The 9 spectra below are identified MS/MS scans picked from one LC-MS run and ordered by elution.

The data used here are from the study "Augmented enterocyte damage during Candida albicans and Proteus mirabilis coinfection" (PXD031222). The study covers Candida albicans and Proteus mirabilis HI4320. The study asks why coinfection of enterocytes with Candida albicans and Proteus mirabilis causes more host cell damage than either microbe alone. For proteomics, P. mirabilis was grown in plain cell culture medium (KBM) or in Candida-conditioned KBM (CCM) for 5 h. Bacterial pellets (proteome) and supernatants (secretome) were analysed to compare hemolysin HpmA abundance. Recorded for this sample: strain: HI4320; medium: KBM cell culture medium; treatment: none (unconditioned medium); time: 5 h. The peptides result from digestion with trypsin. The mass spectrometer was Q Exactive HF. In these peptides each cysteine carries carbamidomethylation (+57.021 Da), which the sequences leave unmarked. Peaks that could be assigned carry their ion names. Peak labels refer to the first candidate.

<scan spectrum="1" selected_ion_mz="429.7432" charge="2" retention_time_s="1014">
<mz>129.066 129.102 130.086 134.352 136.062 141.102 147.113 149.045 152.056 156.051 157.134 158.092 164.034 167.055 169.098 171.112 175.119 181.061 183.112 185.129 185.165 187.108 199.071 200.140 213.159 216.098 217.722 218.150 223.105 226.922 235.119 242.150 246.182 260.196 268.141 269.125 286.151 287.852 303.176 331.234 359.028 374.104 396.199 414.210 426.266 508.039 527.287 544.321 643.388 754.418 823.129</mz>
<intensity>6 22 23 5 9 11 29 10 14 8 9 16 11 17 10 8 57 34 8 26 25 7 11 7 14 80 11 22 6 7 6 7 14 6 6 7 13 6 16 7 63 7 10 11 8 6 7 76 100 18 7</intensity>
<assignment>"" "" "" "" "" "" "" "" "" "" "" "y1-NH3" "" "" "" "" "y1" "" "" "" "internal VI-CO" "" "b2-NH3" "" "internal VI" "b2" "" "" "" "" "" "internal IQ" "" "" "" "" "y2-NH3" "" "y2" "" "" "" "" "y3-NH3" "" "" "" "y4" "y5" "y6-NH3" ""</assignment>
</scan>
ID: SQVIQQR
Estimated probability: 0.95

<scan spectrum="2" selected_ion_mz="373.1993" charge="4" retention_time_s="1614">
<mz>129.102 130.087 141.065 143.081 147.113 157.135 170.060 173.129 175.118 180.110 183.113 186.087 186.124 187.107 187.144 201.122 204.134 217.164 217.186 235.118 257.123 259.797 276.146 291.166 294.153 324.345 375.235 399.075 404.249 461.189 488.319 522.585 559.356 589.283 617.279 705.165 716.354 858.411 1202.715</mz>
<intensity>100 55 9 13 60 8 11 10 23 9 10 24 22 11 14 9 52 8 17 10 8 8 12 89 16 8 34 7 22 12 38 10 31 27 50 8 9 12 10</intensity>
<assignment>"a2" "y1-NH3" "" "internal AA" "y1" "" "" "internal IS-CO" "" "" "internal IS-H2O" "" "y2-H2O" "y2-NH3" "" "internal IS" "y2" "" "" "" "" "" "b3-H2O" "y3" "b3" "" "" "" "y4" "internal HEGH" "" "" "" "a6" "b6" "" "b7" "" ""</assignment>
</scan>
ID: GVHEGHVAAEVISGK
Estimated probability: 0.99
Apparently also in the isolation window: GGAALSIR, charge 2, m/z 372.72; its peaks: 175.118 -> y1 | 186.087 -> b3 | 257.123 -> b4 | 375.235 -> y3 | 488.319 -> y4 | 559.356 -> y5

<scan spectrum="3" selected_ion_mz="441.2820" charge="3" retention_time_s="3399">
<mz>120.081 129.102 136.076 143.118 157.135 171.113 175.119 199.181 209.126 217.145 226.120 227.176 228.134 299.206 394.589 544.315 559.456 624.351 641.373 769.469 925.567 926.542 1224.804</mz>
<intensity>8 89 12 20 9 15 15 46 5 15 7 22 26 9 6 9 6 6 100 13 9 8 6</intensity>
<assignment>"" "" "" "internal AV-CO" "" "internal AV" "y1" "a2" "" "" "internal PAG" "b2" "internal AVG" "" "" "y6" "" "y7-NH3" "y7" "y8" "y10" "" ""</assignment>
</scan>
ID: LLAVGVKPAGLGAR
Estimated probability: 0.90

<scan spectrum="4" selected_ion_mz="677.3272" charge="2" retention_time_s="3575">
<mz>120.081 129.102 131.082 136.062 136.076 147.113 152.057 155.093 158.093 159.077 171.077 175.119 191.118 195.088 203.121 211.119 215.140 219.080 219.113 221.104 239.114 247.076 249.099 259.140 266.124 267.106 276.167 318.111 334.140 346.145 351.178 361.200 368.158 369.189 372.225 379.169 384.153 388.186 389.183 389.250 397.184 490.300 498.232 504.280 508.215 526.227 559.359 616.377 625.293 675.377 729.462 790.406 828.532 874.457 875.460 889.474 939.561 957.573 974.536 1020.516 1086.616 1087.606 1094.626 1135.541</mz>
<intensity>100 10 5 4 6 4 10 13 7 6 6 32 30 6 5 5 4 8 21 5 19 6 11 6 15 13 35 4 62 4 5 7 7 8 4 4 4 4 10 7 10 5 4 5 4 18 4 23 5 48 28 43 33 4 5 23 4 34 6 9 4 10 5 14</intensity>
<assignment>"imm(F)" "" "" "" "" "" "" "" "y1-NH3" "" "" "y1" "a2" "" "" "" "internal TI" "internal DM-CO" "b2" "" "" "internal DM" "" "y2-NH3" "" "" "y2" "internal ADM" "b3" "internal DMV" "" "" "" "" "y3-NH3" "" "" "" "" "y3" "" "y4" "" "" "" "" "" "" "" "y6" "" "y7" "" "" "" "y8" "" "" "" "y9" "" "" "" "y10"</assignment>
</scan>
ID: FADMVDGQTITR
Estimated probability: 0.99
Apparently also in the isolation window: SATHEVLGGLTLR, charge 2, m/z 677.38; its peaks: 159.077 -> b2 | 397.184 -> b4 | 526.227 -> b5 | 559.359 -> y5 | 616.377 -> y6 | 625.293 -> b6 | 729.462 -> y7 | 828.532 -> y8 | 957.573 -> y9 | 1094.626 -> y10

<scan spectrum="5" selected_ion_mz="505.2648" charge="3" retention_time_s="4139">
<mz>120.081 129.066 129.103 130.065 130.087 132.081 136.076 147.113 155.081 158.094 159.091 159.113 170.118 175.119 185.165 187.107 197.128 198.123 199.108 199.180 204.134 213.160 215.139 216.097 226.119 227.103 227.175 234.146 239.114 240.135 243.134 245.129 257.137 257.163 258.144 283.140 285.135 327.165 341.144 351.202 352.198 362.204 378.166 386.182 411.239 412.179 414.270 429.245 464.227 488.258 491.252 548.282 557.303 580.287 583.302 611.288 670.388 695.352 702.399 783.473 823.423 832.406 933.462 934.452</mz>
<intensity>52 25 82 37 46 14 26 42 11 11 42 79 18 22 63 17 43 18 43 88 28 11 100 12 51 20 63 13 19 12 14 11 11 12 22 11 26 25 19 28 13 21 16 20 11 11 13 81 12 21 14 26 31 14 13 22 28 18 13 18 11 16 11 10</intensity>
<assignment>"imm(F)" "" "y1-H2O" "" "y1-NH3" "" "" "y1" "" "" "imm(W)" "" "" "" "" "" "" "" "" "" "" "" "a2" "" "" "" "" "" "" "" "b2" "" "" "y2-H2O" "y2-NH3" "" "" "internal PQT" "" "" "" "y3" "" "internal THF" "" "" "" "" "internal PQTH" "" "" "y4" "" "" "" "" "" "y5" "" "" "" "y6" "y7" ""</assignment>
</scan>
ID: EIIPQTHFWSQK
Estimated probability: 0.99
Apparently also in the isolation window: IILLGAPGAGK, charge 2, m/z 505.32; its peaks: 204.134 -> y2 | 227.175 -> b2 | 429.245 -> y5 | 557.303 -> y7 | 670.388 -> y8 | 783.473 -> y9

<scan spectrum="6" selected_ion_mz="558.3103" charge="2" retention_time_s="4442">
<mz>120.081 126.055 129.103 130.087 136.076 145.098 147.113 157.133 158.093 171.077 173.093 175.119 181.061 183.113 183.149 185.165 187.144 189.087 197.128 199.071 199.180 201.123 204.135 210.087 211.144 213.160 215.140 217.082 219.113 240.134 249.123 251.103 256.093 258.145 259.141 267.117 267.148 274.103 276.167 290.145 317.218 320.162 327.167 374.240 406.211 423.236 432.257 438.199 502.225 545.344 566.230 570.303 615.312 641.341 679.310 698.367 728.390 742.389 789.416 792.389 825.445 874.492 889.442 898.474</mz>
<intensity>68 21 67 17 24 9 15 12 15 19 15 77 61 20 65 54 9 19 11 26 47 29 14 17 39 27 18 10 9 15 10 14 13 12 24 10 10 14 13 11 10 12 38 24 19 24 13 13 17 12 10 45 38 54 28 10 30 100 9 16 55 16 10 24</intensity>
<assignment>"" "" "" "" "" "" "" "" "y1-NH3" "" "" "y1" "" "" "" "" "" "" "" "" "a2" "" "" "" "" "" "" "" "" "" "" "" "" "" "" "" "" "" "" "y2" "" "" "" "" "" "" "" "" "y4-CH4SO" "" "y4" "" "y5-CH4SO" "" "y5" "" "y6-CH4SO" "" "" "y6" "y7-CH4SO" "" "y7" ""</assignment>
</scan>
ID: LIPLIM[Oxidation]EDR
Estimated probability: 0.90
Apparently also in the isolation window: ESGVTAFFTR, charge 2, m/z 557.78; its peaks: 217.082 -> b2 | 274.103 -> b3 | 276.167 -> y2 | 423.236 -> y3 | 570.303 -> y4 | 641.341 -> y5 | 742.389 -> y6 | 898.474 -> y8

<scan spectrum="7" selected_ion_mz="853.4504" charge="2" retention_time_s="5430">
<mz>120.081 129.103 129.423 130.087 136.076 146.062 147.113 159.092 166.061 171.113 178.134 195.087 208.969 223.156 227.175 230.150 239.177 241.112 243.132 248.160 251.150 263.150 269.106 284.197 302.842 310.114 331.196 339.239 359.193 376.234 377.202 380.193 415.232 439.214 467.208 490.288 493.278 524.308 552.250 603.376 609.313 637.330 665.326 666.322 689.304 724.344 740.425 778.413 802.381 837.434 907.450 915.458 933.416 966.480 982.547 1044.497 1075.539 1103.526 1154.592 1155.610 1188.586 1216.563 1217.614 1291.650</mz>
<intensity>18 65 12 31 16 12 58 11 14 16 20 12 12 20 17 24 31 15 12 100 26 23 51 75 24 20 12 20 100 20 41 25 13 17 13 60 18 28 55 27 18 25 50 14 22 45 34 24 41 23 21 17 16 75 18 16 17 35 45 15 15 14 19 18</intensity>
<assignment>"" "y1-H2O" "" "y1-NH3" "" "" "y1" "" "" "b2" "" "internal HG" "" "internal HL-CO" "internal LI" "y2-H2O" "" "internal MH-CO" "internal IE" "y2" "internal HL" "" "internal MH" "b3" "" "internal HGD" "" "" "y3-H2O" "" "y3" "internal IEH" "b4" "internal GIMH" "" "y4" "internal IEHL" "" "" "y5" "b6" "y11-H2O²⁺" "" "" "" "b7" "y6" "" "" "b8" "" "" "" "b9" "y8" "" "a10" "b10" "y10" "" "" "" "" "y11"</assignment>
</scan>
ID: LGIMHGDIEHLIETK
Estimated probability: 0.99

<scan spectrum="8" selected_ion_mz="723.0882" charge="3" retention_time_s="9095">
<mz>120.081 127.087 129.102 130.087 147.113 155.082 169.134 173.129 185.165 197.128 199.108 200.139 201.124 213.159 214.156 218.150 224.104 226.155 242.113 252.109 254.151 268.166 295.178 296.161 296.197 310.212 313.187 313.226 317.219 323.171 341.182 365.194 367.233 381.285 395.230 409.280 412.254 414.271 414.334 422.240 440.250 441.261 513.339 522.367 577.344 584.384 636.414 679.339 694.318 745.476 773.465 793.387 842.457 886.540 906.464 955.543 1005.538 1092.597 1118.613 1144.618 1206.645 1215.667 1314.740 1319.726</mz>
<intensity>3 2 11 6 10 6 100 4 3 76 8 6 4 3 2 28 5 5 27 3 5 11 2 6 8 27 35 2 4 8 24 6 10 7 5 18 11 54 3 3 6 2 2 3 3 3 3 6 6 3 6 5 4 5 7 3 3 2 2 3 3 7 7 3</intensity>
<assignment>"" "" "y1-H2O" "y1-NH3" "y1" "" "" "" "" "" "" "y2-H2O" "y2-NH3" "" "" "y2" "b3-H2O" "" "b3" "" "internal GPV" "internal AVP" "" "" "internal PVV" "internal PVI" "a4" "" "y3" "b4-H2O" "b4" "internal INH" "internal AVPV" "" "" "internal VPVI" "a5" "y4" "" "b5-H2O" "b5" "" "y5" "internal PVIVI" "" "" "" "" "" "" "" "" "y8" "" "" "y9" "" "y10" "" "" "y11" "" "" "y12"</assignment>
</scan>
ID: SGPVVPVIVINHIEEAVPVAK
Estimated probability: 0.99

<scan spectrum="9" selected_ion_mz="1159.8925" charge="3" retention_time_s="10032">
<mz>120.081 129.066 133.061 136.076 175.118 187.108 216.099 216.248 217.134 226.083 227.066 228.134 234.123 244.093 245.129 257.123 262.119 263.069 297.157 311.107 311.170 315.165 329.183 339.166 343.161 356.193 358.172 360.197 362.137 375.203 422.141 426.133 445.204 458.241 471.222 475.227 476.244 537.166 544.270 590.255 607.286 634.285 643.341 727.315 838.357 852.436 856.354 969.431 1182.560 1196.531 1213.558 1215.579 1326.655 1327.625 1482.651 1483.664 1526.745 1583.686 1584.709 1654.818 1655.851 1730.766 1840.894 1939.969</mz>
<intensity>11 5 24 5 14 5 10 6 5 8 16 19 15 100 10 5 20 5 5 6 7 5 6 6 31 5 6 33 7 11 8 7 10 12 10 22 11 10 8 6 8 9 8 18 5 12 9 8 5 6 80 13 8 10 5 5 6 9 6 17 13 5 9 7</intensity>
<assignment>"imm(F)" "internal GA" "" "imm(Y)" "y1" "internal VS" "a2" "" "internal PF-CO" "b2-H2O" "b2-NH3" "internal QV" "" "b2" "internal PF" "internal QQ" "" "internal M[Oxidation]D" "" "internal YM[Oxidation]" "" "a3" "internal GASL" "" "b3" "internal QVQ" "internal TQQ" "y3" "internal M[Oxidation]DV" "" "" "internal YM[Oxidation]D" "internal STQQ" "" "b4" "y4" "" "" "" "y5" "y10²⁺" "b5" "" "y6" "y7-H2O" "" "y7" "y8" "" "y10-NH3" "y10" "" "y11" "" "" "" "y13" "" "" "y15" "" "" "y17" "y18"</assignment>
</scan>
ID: DQVQYM[Oxidation]DVSTQQVVSVGASLIPFLEHDDANR
Estimated probability: 0.99